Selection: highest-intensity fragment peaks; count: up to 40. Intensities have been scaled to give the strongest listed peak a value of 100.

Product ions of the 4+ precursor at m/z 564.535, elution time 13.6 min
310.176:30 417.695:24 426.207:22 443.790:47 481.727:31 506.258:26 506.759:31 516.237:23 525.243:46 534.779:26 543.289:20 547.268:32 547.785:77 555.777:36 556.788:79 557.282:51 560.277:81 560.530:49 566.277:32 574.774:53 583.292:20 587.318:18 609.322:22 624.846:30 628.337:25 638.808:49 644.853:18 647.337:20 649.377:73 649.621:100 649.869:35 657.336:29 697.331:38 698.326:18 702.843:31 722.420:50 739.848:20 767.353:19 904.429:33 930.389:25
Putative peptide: [Gln->pyro-Glu]-QRADTAAHQSVQQEANKVYK
Reliability: 0.90
Alternatives: none in contention
Modifications: cyclisation to pyroglutamate on the N-terminus; Chemical formula: C95H151N31O33; Theoretical neutral mass: 2254.1091 Da; Intensity explained: 38%; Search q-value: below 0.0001; Taxon: Myxococcus xanthus; Observed mass: 2254.111 Da; Residues whose order the peaks leave open: Q1-A7, A15-V18, Y19-K20
Peak identities: 310.176 y2 | 417.695 b8^2 | 426.207 b12^3 | 481.727 b9^2 | 516.237 b10-H2O^2 | 525.243 b10^2 | 560.277 prec-NH3^4 | 560.530 prec-NH3^4 isotope | 574.774 b11^2 | 638.808 b12^2 | 647.337 y11^2 | 697.331 b7 | 702.843 b13^2 | 722.420 y6 | 767.353 b14^2

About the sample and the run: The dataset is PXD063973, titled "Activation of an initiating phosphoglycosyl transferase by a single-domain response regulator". The sample material stems from Myxococcus xanthus DK 1622. Sample details: strain: DK1622 background; material: cells. Peptides were generated by digestion with trypsin. Tandem mass spectra were obtained on Orbitrap Exploris 480 by means of HCD fragmentation.